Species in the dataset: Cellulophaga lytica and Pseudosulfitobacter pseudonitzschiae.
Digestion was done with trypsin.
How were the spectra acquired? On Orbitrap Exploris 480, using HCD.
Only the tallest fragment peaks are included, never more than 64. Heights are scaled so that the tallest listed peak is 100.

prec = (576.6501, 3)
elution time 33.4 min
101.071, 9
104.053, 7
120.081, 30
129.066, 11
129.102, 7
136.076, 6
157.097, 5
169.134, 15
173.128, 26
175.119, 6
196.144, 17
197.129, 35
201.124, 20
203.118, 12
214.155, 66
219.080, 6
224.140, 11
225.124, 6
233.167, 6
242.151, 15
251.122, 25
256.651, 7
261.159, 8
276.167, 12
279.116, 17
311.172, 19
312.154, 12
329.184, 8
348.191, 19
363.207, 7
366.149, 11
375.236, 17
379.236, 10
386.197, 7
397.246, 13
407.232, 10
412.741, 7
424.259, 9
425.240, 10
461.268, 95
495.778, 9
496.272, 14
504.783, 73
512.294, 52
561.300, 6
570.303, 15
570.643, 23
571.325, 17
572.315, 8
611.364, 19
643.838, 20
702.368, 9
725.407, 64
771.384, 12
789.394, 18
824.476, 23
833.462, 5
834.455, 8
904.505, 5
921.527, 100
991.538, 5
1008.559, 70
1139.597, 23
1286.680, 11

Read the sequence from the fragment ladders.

With a charge of 3+, the precursor at m/z 576.6501 amounts to 1726.928 Da as a neutral molecule.

The y series goes from the C-terminus, and its starting value is water plus a proton (19.018):
y1 175.119: +156.101 = R
y2 276.167: +101.048 = T
y3 375.236: +99.069 = V
y4 512.294: +137.058 = H
y5 611.364: +99.070 = V
y6 725.407: +114.043 = N
y7 824.476: +99.069 = V
y8 921.527: +97.051 = P
y9 1008.559: +87.032 = S
y10 1139.597: +131.038 = M
y11 1286.680: +147.083 = F
Between the last y ion and the whole peptide (MH+): 441.26 = residues not identified by this step

b series, read from the N-terminus, beginning at a proton (1.007):
b2 242.151: +241.144 = possibly L/I + Q
b3 329.184: +87.033 = S

Between the cleavages of b 329.184 and y 1286.680, by the precursor mass: 113.08 = L/I

That gives <241.144>SLFMSPVNVHVTR; these steps do not settle the rest. L stands for leucine or isoleucine, which have the same mass.

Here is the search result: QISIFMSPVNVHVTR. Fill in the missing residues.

241.144 = QI (calculated 241.143)
Whole peptide: calculated 1726.919 Da, measured 1726.928.

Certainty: 0.99
Annotation: 101.071 a1, 104.053 M immonium, 120.081 F immonium, 169.134 int(PV-CO), 173.128 int(IS-CO), 175.119 y1, 197.129 int(PV), 201.124 int(IS), 214.155 a2, 219.080 int(MS), 224.140 b2-H2O, 225.124 b2-NH3, 233.167 int(IF-CO), 242.151 b2, 251.122 int(FM-CO), 256.651 y4++, 261.159 int(IF), 276.167 y2, 279.116 int(FM), 311.172 b3-H2O, 312.154 b3-NH3, 329.184 b3, 348.191 int(SIF), 363.207 y6++, 366.149 int(FMS), 375.236 y3, 412.741 y7++, 424.259 b4-H2O, 425.240 b4-NH3, 461.268 y8++, 495.778 y9-H2O++, 496.272 y9-NH3++, 504.783 y9++, 512.294 y4, 561.300 y10-H2O++, 570.303 y10++, 570.643 parent-H2O+++, 571.325 b5-H2O, 572.315 b5-NH3, 611.364 y5, 643.838 y11++, 702.368 b6-H2O, 725.407 y6, 789.394 b7-H2O, 824.476 y7, 904.505 y8-NH3, 921.527 y8, 991.538 y9-NH3, 1008.559 y9, 1139.597 y10, 1286.680 y11